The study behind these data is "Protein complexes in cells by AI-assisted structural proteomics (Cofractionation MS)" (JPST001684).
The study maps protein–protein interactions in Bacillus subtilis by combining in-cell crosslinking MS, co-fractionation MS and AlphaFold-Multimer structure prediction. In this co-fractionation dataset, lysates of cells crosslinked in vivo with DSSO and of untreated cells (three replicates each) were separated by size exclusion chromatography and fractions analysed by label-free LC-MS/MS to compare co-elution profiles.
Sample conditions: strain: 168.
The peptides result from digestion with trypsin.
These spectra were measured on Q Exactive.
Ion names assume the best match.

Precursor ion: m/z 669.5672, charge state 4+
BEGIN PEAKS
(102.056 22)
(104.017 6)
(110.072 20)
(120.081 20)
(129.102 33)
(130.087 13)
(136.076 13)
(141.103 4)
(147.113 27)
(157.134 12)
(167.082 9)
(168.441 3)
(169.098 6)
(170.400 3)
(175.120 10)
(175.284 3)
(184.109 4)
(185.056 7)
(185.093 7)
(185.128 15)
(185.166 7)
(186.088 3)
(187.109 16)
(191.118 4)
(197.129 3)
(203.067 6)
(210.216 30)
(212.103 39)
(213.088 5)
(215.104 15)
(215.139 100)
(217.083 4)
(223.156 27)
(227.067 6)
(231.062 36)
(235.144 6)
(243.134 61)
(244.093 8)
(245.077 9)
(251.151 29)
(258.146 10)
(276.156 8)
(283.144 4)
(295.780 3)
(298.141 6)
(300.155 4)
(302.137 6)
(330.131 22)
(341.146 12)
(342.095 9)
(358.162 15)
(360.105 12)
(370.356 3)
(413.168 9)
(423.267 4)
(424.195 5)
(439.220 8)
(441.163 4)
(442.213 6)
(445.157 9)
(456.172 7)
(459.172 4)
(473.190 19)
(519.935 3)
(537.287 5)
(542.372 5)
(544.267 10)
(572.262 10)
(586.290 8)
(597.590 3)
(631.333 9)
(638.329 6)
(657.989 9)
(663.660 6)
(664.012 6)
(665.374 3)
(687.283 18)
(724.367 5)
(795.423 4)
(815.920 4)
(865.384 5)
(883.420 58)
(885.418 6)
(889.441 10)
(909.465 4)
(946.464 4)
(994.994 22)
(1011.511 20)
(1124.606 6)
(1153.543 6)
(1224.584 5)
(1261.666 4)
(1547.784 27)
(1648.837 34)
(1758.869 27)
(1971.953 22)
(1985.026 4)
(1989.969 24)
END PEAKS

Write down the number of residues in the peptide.
The peptide has 23 residues.

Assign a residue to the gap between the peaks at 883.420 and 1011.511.
The gap amounts to 128.091; the matching residue is lysine (K) at residue mass 128.095.

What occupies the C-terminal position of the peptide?
K (lysine).

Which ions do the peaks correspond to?
102.06 (immonium E); 110.07 (immonium H); 120.08 (immonium F); 129.10 (y1-H2O+); 130.09 (y1-NH3+); 136.08 (immonium Y); 141.10 (PA-CO internal); 147.11 (y1+); 169.10 (PA internal); 184.11 (PN-CO internal); 185.09 (DP-CO internal); 186.09 (GQ internal); 187.11 (DV-CO internal); 203.07 (DD-CO internal); 212.10 (PN internal); 213.09 (DP internal); 215.10 (DV internal); 215.14 (a2+); 217.08 (ED-CO internal); 223.16 (HL-CO internal); 227.07 (ED-H2O internal); 231.06 (DD internal); 243.13 (b2+); 244.09 (NE internal); 245.08 (ED internal); 251.15 (HL internal); 258.15 (y2-H2O+); 276.16 (y2+); 298.14 (PAE internal); 330.13 (DDV internal); 341.15 (PNE internal); 342.10 (EDD-H2O internal); 358.16 (b3+); 360.11 (EDD internal); 424.20 (TGQH internal); 439.22 (y3+); 442.21 (y7++); 445.16 (DDVD internal); 456.17 (DPNE internal); 459.17 (EDDV internal); 473.19 (b4+); 572.26 (b5+); 586.29 (y4+); 631.33 (y10++); 663.66 (y17+++); 687.28 (b6+); 815.92 (y14-H2O++); 883.42 (y7+); 889.44 (y15++); 946.46 (y16++); 994.99 (y17++); 1011.51 (y8+); 1124.61 (y9+); 1261.67 (y10+); 1547.78 (y13+); 1648.84 (y14+); 1971.95 (y17-NH3+)

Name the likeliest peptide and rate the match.
- LEDDVDPNETTGQHLKPAEFYEK	99%

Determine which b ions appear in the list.
b2, b3, b4, b5 and b6.

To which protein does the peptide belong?
tRNA uridine(34) hydroxylase (trhO, O31457), residues 101 to 123.